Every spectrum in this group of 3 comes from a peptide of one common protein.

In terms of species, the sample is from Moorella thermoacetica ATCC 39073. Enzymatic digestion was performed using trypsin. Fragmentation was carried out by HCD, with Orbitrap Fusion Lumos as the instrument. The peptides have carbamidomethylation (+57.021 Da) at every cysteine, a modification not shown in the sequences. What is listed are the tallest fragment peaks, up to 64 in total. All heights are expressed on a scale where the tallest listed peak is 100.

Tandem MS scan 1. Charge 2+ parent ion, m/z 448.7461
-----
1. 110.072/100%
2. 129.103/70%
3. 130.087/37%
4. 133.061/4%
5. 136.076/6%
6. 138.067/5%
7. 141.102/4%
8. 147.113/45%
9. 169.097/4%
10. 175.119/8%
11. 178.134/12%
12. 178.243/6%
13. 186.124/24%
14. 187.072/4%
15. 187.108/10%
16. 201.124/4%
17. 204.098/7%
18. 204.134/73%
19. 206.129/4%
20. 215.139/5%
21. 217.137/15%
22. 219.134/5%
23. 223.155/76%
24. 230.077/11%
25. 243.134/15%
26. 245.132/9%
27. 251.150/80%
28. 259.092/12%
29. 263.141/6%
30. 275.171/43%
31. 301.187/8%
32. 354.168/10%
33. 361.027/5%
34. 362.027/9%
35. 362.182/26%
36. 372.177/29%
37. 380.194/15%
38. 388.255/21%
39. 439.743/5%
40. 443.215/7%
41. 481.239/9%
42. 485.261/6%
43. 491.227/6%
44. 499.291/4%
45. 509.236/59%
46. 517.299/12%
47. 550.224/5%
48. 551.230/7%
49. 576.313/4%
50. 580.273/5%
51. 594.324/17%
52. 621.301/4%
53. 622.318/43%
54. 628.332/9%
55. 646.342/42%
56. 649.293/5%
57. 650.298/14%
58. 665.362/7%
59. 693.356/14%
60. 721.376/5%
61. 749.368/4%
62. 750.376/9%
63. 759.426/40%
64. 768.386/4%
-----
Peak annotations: 147.113: y1, 204.134: y2, 275.171: y3, 388.255: y4, 517.299: y5, 646.342: y6, 759.426: y7, 251.150: b2, 380.194: b3, 509.236: b4, 622.318: b5, 693.356: b6, 750.376: b7, 129.103: y1-H2O, 130.087: y1-NH3, 186.124: y2-H2O, 187.108: y2-NH3, 499.291: y5-H2O, 628.332: y6-H2O, 362.182: b3-H2O, 491.227: b4-H2O, 223.155: a2, 481.239: a4, 594.324: a5, 665.362: a6, 439.743: p-H2O²⁺, 215.139: int LE-CO, 243.134: int LE, 259.092: int EE, 354.168: int LEE-H2O, 372.177: int LEE, 443.215: int EELA, 485.261: int LEEL, 110.072: Imm-H
What it could be:
* HLEELAGK, 99%

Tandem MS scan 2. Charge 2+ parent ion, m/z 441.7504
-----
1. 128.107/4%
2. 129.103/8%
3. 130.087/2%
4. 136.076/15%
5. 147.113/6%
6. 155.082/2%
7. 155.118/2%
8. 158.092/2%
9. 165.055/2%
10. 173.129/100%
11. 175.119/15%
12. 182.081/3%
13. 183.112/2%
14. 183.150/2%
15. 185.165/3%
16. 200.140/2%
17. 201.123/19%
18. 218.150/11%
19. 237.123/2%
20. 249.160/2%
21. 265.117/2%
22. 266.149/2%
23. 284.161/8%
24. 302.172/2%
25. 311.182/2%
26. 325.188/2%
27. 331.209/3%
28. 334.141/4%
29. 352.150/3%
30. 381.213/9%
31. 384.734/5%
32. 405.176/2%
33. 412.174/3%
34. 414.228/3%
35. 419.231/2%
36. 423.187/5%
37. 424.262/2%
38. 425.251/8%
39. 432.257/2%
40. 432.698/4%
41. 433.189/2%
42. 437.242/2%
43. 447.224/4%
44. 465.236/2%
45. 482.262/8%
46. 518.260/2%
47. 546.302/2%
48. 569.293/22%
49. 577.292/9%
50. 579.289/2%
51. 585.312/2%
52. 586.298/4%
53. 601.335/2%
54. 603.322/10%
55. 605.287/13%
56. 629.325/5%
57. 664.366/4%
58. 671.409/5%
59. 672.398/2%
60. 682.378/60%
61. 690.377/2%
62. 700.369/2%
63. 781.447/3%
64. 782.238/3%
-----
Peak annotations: 147.113: y1, 218.150: y2, 381.213: y3, 482.262: y4, 569.293: y5, 682.378: y6, 781.447: y7, 201.123: b2, 129.103: y1-H2O, 130.087: y1-NH3, 200.140: y2-H2O, 465.236: y4-NH3, 664.366: y6-H2O, 183.112: b2-H2O, 173.129: a2, 237.123: int TY-CO, 265.117: int TY, 284.161: int LST-H2O, 302.172: int LST, 334.141: int STY-H2O, 352.150: int STY, 423.187: int STYA, 136.076: Imm-Y
What it could be:
* TVLSTYAK, 99%
Probably mixed in: RPGMYIGNTGVR, 3+, precursor 440.90. Ions: 175.119: y1, 311.182: b3, 331.209: y3, 432.257: y4, 546.302: y5, 603.322: y6, 605.287: b5

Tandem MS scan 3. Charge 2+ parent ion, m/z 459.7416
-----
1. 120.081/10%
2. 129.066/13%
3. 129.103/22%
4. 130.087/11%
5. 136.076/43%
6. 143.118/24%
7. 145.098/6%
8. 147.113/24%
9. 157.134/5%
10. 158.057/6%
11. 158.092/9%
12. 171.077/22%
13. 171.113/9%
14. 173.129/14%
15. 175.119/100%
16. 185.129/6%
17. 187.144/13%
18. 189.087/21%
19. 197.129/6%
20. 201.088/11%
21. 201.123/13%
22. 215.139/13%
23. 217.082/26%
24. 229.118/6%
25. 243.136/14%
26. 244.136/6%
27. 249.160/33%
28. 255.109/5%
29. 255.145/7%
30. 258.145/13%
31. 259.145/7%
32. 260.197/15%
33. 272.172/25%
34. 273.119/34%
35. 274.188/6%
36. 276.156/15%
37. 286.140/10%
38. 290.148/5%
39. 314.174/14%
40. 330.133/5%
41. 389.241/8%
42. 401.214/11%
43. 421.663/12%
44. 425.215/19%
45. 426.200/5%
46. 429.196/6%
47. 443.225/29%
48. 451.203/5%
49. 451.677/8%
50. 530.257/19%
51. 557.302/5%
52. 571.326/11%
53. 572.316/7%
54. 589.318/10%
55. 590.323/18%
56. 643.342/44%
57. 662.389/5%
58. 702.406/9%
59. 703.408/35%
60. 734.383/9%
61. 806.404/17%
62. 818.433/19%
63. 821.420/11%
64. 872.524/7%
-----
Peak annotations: 147.113: y1, 276.156: y2, 389.241: y3, 589.318: y5, 702.406: y6, 217.082: b2, 129.103: y1-H2O, 130.087: y1-NH3, 258.145: y2-H2O, 189.087: a2
What it could be:
* TDLEALEK, 99%

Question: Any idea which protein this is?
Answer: Probable glycine dehydrogenase (decarboxylating) subunit 1 (gcvPA, Q2RH48).

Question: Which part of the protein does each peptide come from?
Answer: HLEELAGK (54-61), TVLSTYAK (165-172), TDLEALEK (188-195).

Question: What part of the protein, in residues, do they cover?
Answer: Coverage 5% (24/444 residues).